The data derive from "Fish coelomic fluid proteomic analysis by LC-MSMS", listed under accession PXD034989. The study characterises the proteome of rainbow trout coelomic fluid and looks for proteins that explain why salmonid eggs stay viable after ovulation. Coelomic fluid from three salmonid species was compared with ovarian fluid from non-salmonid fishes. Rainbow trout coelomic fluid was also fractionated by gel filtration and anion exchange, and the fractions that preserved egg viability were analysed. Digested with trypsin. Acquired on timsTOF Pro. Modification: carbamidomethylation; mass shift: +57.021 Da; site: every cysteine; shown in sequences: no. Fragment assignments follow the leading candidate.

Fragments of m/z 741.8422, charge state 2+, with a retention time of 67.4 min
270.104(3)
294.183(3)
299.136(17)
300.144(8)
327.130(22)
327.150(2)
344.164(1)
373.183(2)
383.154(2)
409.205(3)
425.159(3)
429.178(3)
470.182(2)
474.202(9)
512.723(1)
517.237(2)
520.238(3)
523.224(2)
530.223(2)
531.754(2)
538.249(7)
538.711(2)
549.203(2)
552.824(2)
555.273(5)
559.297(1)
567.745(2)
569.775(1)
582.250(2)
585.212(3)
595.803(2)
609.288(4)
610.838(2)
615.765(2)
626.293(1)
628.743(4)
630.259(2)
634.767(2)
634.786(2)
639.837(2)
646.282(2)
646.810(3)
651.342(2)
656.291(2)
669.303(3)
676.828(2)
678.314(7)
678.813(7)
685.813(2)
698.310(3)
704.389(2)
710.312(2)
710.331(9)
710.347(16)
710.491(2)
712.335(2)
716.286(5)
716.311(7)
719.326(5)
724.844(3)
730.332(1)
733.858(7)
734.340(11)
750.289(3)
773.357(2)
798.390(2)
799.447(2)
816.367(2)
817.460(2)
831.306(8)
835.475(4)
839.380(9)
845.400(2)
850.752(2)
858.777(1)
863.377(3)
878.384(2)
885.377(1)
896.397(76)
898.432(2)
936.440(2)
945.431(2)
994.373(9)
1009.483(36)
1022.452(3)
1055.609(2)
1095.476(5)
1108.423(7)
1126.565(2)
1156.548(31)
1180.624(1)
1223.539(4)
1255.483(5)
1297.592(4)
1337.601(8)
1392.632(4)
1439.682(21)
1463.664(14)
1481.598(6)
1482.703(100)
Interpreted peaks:
294.18,y2
409.21,y3
538.25,y4
609.29,y5
710.33,y6
839.38,y7
896.40,y8
1009.48,y9
1156.55,y10
327.13,b2
474.20,b3
773.36,b6
945.43,b8
520.24,y4-H2O
878.38,y8-H2O
569.78,y10-H2O^2+
626.29,b5-H2O
299.14,a2
ID: YYFIGETAEDFK
How sure: confident, 99%
Also possible: none found
Modifications: none; Formula: C71H95N13O22; Monoisotopic mass: 1481.6715 Da; Share of listed intensity explained: 37%; Backbone bonds with an ion: 9 of 11; Measured neutral mass: 1481.670 Da; Order not shown by the fragments: F11-K12
Probable co-eluting peptide: LLFNYDSCYMR, charge 2, m/z 741.33; its peaks: y5 716.29, y6 831.31, y7 994.37, y9 1255.48